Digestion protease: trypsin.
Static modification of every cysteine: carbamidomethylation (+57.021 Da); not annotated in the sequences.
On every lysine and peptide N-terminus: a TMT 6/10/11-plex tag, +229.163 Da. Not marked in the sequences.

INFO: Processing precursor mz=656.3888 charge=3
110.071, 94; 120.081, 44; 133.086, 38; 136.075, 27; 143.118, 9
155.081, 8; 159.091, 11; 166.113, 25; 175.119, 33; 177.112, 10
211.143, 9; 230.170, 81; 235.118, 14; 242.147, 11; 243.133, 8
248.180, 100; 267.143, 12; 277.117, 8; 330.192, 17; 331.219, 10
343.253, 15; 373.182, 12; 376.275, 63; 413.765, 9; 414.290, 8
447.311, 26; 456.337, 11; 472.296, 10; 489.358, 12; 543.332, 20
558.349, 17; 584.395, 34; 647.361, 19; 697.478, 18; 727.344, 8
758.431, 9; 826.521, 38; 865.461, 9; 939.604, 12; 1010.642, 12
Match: ILQIELAVLPDSDRR
Match probability: 99%
Alternative assignments: none close
Mods: only the fixed ones
Identified fragments:
110.071, 94 (unassigned); 120.081, 44 (unassigned); 133.086, 38 (unassigned); 136.075, 27 (unassigned); 143.118, 9 (unassigned)
155.081, 8 (unassigned); 159.091, 11 (unassigned); 166.113, 25 (y2²⁺); 175.119, 33 (y1); 177.112, 10 (unassigned)
211.143, 9 (unassigned); 230.170, 81 (whole tag); 235.118, 14 (unassigned); 242.147, 11 (unassigned); 243.133, 8 (unassigned)
248.180, 100 (unassigned); 267.143, 12 (y4²⁺); 277.117, 8 (unassigned); 330.192, 17 (unassigned); 331.219, 10 (y2)
343.253, 15 (b1); 373.182, 12 (y6²⁺); 376.275, 63 (unassigned); 413.765, 9 (unassigned); 414.290, 8 (unassigned)
447.311, 26 (unassigned); 456.337, 11 (b2); 472.296, 10 (unassigned); 489.358, 12 (unassigned); 543.332, 20 (unassigned)
558.349, 17 (unassigned); 584.395, 34 (b3); 647.361, 19 (unassigned); 697.478, 18 (b4); 727.344, 8 (y6-H2O)
758.431, 9 (unassigned); 826.521, 38 (b5); 865.461, 9 (unassigned); 939.604, 12 (b6); 1010.642, 12 (b7)